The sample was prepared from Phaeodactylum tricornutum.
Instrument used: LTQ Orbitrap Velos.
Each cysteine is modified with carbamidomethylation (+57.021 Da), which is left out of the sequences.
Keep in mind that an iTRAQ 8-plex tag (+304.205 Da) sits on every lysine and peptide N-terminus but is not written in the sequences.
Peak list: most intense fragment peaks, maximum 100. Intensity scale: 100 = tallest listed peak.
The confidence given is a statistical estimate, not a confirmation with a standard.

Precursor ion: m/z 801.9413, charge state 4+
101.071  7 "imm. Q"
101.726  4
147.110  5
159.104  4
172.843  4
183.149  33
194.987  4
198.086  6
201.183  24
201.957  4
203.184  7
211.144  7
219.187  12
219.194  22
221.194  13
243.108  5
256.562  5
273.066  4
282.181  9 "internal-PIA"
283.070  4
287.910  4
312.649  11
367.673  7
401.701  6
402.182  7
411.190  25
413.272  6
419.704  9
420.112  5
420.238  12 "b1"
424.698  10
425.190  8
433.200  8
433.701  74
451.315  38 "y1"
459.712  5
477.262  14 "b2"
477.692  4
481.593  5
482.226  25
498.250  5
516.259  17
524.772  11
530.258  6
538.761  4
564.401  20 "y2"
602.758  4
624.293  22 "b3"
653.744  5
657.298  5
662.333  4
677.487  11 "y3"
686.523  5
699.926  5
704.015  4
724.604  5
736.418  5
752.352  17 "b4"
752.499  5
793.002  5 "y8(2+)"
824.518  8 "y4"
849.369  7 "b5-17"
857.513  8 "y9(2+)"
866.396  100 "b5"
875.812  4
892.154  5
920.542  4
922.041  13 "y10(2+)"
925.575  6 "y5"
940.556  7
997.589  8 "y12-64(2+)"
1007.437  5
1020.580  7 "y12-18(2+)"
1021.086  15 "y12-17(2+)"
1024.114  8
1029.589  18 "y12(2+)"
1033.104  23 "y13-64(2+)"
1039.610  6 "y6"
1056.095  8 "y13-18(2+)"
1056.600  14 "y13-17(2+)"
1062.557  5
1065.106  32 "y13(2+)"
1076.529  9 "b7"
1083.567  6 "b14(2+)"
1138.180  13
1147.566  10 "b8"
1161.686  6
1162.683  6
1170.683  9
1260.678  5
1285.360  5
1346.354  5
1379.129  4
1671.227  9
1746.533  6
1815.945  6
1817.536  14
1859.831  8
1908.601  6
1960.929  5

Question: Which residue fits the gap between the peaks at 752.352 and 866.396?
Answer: The peaks are 114.044 apart, matching asparagine (N) with residue mass 114.043.

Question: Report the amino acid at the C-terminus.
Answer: Lysine [K].

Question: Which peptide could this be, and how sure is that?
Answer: {"DGM[Oxidation]QNPIANTEEKLNTM[Oxidation]LLK": "99%"}

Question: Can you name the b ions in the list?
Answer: b1, b2, b3, b4, b5, b7, b8 and b14.

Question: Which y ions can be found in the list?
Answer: y1, y2, y3, y4, y5, y6, y8, y9, y10, y12 and y13.

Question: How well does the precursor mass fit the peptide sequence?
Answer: Using the theoretical m/z of 801.9397, one obtains an error of +2.0 ppm.

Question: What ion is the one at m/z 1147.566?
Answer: At m/z 1147.566 the ion is b8, which denotes the first 8 residues (DGMQNPIA), charge 1+.